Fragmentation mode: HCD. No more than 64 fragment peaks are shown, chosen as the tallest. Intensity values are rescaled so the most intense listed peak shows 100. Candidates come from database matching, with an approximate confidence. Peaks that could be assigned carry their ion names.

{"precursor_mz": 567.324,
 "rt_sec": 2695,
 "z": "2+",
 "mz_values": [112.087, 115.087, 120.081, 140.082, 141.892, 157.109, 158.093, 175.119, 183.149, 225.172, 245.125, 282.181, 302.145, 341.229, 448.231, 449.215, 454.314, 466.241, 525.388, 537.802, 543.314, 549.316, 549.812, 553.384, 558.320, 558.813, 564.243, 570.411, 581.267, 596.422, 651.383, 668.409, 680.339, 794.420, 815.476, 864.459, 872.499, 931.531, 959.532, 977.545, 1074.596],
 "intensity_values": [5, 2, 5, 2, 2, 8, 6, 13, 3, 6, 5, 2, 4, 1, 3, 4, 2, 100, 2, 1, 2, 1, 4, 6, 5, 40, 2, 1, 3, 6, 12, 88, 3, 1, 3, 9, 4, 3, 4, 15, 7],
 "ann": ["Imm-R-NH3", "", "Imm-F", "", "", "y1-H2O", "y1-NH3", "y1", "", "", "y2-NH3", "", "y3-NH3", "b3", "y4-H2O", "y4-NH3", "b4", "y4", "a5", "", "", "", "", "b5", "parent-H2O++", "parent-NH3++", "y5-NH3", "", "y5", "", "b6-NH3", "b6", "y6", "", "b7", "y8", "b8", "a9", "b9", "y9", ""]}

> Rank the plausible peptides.
#1 RLALVDFGSR | 0.99

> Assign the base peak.
Identity of m/z 466.241: y4 - the last 4 residues (FGSR), charge 1+.